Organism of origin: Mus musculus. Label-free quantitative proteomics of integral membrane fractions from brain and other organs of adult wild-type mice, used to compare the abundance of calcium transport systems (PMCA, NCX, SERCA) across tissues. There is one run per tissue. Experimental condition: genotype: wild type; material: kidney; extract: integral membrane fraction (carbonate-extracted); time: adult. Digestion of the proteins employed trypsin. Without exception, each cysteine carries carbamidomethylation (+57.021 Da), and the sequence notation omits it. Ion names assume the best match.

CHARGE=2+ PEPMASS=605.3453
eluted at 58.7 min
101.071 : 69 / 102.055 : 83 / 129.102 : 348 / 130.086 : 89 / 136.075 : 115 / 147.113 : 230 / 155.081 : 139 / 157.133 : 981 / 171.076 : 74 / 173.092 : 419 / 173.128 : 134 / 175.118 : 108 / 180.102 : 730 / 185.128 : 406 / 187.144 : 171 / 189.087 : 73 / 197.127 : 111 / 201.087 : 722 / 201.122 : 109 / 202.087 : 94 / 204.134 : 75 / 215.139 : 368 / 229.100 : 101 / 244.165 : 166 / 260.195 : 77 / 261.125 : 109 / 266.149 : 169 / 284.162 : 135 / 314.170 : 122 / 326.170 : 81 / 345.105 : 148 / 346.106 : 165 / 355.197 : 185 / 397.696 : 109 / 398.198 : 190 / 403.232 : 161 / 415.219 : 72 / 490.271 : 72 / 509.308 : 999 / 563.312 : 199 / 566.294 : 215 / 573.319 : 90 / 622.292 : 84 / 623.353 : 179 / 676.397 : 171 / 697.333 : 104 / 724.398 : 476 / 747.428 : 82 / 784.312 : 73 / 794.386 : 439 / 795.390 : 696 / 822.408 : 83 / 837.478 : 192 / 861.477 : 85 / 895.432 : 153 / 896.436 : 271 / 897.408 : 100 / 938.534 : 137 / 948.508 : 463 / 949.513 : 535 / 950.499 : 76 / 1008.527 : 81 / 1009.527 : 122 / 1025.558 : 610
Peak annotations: 147.11 (y1); 244.17 (y2); 509.31 (y5); 623.35 (y6); 724.40 (y7); 837.48 (y8); 938.53 (y9); 1025.56 (y10); 185.13 (b2); 129.10 (y1-H2O); 130.09 (y1-NH3); 1008.53 (y10-NH3); 355.20 (b4-H2O); 948.51 (b10-H2O); 157.13 (a2); 266.15 (internal PPA); 949.51 (b10-H2O M+1)
Call: AISTLTNPPAPK, 0.99
Modifications: none
Theoretical neutral mass: 1208.6765 Da
Error: -0.4 ppm
Matched intensity: 43%
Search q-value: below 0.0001
Organism: Mus musculus
Likely also present: AEITPMYGAQK (2+), giving 201.09 (b2); 314.17 (b3); 403.23 (y4); 415.22 (b4); 566.29 (y5); 697.33 (y6); 794.39 (y7); 895.43 (y8)